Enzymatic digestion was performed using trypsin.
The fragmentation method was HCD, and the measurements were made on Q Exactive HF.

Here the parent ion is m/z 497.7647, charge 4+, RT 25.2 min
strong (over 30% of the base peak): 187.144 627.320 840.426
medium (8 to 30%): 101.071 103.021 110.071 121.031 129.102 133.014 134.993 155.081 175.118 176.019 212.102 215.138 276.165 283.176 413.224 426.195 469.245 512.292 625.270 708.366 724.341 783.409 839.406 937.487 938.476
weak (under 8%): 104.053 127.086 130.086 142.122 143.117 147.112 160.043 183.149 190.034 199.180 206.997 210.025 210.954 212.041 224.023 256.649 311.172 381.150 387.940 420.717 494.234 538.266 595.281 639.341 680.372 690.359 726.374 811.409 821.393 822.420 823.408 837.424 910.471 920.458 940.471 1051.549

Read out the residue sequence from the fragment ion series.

For the precursor at m/z 497.7647 in charge state 4+, the neutral mass is 1987.030 Da.

y ions read from the C-terminal end; the starting point is water plus a proton (19.018):
y1 175.118: +156.100 = R
y2 276.165: +101.047 = T
y3 413.224: +137.059 = H
y4 512.292: +99.068 = V
y5 627.320: +115.028 = D
y ion 783.409: +156.089 = a gap that could be R, or G + V
y ion 840.426: +57.017 = G
y ion 937.487: +97.061 = P
Remaining mass between the last y ion and MH+: 1050.55 = an unread stretch

b-ion ladder, read starting at the N-terminus, from a single proton (1.007):
b2 215.138: +214.131 = a gap that could be L/I + T
b ion 538.266: +323.128 = a gap that could be H + W
b ion 595.281: +57.015 = G
b ion 708.366: +113.085 = L/I
b ion 839.406: +131.040 = M
b ion 938.476: +99.070 = V
b ion 1051.549: +113.073 = L/I

Result: (214.131 Da)(323.128 Da)GLMVLPG(156.089 Da)DVHTR, incomplete where a mass is shown. Leu and Ile weigh the same, so both are written L.

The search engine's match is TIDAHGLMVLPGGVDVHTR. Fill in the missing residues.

214.131: TI, 214.132 by calculation
323.128: DAH, 323.123 by calculation
156.089: GV, 156.090 by calculation
Its calculated mass is 1987.031 Da, and the precursor gives 1987.030.

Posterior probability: 99%
Annotated peaks:
m/z 104.053: imm M
m/z 110.071: imm H
m/z 127.086: internal PG-CO
m/z 155.081: internal PG
m/z 175.118: y1
m/z 187.144: a2
m/z 212.102: internal PGG
m/z 215.138: b2
m/z 256.649: y4++
m/z 276.165: y2
m/z 311.172: internal PGGV
m/z 381.150: internal DAHG
m/z 413.224: y3
m/z 420.717: y8++
m/z 426.195: internal PGGVD
m/z 469.245: y9++
m/z 512.292: y4
m/z 538.266: b5
m/z 595.281: b6
m/z 627.320: y5
m/z 680.372: a7
m/z 690.359: b7-H2O
m/z 708.366: b7
m/z 783.409: y7
m/z 811.409: a8
m/z 821.393: b8-H2O
m/z 822.420: y8-H2O
m/z 823.408: y8-NH3
m/z 839.406: b8
m/z 840.426: y8
m/z 920.458: b9-H2O
m/z 937.487: y9
m/z 938.476: b9
m/z 1051.549: b10